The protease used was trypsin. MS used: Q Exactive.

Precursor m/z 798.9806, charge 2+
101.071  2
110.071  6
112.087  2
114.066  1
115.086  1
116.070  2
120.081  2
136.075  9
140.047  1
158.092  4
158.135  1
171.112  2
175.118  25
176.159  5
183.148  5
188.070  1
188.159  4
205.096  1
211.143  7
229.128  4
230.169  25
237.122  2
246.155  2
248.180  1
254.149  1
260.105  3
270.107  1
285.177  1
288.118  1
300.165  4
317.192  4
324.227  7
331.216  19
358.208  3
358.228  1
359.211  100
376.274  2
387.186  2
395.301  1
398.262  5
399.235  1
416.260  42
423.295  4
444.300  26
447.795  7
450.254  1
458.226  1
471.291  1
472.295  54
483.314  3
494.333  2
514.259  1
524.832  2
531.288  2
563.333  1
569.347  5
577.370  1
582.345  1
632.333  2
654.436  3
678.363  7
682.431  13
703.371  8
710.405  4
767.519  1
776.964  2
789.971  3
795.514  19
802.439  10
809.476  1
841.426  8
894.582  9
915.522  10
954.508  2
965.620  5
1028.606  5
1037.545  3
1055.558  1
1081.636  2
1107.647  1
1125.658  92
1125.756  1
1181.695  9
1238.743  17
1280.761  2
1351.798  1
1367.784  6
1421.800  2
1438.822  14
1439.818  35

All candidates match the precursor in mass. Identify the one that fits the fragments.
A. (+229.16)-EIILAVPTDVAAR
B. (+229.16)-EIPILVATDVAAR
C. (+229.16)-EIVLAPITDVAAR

Option B, (+229.16)-EIPILVATDVAAR. Matched b and y ion counts: 16 for A, 23 for B and 15 for C.

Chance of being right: 0.99
Peak identities:
mz,ion
175.118,y1
246.155,y2
317.192,y3
416.260,y4
531.288,y5
632.333,y6
703.371,y7
802.439,y8
915.522,y9
1028.606,y10
1125.658,y11
563.333,y11(2+)
1238.743,y12
359.211,b1
472.295,b2
569.347,b3
682.431,b4
795.514,b5
894.582,b6
965.620,b7
1181.695,b9
1280.761,b10
1351.798,b11
158.092,y1-NH3
229.128,y2-NH3
300.165,y3-NH3
399.235,y4-NH3
514.259,y5-NH3
1107.647,y11-H2O
331.216,a1
444.300,a2
654.436,a4
767.519,a5
789.971,p-H2O(2+)
171.112,int VA
183.148,int IP-CO
211.143,int IP
270.107,int ATD-H2O
288.118,int ATD
324.227,int IPI
387.186,int VATD
423.295,int PILV
494.333,int PILVA
112.087,immonium R-NH3
230.169,whole tag